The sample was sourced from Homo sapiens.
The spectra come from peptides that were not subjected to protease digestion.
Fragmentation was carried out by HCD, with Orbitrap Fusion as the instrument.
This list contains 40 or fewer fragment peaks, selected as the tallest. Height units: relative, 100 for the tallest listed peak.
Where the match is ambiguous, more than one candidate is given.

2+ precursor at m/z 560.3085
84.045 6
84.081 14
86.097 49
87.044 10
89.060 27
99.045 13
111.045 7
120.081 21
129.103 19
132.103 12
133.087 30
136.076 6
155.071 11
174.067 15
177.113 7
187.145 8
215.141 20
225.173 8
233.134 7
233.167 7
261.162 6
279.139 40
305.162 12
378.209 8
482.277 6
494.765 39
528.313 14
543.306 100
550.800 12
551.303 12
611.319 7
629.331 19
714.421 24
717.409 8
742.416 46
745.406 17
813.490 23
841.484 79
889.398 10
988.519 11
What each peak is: {"y1 +L": 132.103, "y2 +M(ox)": 279.139, "y3 +V": 378.209, "b5": 629.331, "b6 +L": 742.416, "b7 +V": 841.484, "b8 +M(ox)": 988.519, "b8++": 494.765, "y2-CH4SO": 215.141, "b5-H2O": 611.319, "a6": 714.421, "a7": 813.490, "prec-CH4SO++": 528.313, "prec-H2O++": 551.303, "E-H2O immonium": 84.045, "L/I immonium": 86.097}
Peptide: RLEETLVM(ox)L, near certain
Molecular formula: C48H86N12O16S
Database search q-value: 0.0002
Protein match: Glucoside xylosyltransferase 2 (GXYLT2, A0PJZ3)
Location: 120-128
Organism: Homo sapiens
Precursor neutral mass: 1118.602 Da
Order taken from the database: R1-T5